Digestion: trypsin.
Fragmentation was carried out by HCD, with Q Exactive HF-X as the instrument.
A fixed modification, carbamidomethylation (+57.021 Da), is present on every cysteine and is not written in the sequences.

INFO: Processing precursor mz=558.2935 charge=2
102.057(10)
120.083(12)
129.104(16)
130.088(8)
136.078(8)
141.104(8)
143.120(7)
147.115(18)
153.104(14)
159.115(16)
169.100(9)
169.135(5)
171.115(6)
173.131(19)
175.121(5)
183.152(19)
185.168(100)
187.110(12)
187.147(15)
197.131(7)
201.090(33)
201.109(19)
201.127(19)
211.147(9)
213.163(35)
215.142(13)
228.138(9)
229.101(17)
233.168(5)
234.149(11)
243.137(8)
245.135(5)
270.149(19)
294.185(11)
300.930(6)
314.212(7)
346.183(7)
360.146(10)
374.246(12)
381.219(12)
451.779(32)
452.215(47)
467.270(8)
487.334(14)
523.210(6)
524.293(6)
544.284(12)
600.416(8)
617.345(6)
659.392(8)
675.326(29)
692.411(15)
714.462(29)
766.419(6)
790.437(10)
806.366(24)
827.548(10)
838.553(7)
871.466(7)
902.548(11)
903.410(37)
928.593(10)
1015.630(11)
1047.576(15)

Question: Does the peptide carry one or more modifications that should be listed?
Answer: No, there is none to report.

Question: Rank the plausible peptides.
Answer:
#1 VIPMMYFSK	very strong, 99%

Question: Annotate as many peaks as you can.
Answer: 185.168: a2, 452.215: y7++, 213.163: b2, 675.326: y5, 806.366: y6, 147.115: y1, 129.104: y1-H2O, 544.284: y4, 381.219: y3, 120.083: immonium F, 234.149: y2, 360.146: internal-PMM, 130.088: y1-NH3, 136.078: immonium Y, 523.210: internal-PMMY

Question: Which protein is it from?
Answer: AzlD domain-containing protein (CKN69_04705, A0A2R8A3N2, Carnobacterium divergens), residues 21 to 29 (shared; other genes: 2).

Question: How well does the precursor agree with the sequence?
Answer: Calculation gives m/z 558.2850, hence an error of +15.2 ppm.

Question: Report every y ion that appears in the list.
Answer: y1, y2, y3, y4, y5, y6 and y7.

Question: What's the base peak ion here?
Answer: Peak m/z 185.168 -> a2: the first 2 residues (VI), charge 1+, minus CO.